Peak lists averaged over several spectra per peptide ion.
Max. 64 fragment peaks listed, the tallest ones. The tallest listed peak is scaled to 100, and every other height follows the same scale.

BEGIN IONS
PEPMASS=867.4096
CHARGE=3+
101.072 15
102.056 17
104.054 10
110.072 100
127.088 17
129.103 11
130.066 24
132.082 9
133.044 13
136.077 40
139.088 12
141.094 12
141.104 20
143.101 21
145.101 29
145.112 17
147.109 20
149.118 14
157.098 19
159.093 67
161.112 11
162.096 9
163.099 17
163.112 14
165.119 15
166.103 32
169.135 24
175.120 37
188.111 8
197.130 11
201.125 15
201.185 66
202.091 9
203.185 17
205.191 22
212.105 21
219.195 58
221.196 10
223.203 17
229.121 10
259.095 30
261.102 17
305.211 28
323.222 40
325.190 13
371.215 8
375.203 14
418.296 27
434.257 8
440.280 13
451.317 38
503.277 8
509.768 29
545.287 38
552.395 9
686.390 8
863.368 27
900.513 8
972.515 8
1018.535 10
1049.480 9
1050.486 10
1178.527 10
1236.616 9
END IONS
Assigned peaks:
175.120,y(1) +R
375.203,y(3) +AE
863.368,y(8)
1049.480,y(10) +SV
1178.527,y(11) +E
418.296,b(1) +[+304.2054]-I
371.215,b(4)^2+ +HAD
1018.535,b(6) +YN
509.768,b(6)^2+
545.287,b(7)^2+ +A
1236.616,b(8) +F
102.056,Imm-E
110.072,Imm-H
133.044,Imm-C(cam)
136.077,Imm-Y
159.093,Imm-W
305.211,intact tag
1050.486,y(10) isotope
Candidates, best first:
1. [+304.2054]-IHADYNAFWESVGGVC[+57.0215]DAER (near certain)
Mods: an iTRAQ 8-plex tag on the N-terminus and carbamidomethylation on C16 | Formula: C107[13C]7H166N31[15N]O36S | Theoretical neutral mass: 2599.2068 Da | Intensity explained: 37%

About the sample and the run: This one is from Escherichia coli. Fragmentation = HCD.